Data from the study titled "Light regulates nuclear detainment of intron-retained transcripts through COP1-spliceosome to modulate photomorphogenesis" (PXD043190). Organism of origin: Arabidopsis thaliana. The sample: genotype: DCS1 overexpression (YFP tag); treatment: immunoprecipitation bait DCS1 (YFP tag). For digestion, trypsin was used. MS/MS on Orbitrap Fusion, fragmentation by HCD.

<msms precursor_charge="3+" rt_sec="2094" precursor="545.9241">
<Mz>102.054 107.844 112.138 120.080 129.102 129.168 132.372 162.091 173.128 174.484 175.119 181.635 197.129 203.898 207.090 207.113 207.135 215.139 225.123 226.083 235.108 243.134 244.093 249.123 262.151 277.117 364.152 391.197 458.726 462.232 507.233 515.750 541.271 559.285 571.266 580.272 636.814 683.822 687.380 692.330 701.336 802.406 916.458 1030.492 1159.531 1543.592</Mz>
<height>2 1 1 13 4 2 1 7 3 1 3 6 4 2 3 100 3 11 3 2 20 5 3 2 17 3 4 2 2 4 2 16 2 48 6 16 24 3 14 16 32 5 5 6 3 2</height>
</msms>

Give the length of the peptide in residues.
The peptide has 14 residues.

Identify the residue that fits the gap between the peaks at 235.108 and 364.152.
A difference of 129.044 is observed; it matches glutamate (E), residue mass 129.043.

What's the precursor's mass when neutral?
It is 1634.750 Da, since (m/z − 1.00728) × 3 gives that value.

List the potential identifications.
SFELENNDKPAESR (very strong, 99%)

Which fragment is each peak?
a2 = 207.11; y5 = 559.29; y12++ = 701.34; y11++ = 636.81; b2 = 235.11; y2 = 262.15; y10++ = 580.27; y12-H2O++ = 692.33; y9++ = 515.75; y6 = 687.38; F immonium = 120.08; EL-CO internal = 215.14; y9 = 1030.49; y10-H2O++ = 571.27; EL internal = 243.13; y7 = 802.41; y8 = 916.46; b3 = 364.15; y4 = 462.23; y1 = 175.12; EN internal = 244.09; y10 = 1159.53; FE internal = 277.12; EL-H2O internal = 225.12; y9-NH3++ = 507.23; EN-H2O internal = 226.08; FE-CO internal = 249.12; E immonium = 102.05; y3 = 391.20; y5-H2O = 541.27; y8++ = 458.73

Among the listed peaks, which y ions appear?
y1, y2, y3, y4, y5, y6, y7, y8, y9, y10, y11 and y12.

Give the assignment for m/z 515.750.
At m/z 515.750 the ion is y9++, which denotes the last 9 residues (NNDKPAESR), charge 2+.

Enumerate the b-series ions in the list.
b2 and b3.

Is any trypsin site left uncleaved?
Missed cleavages: none.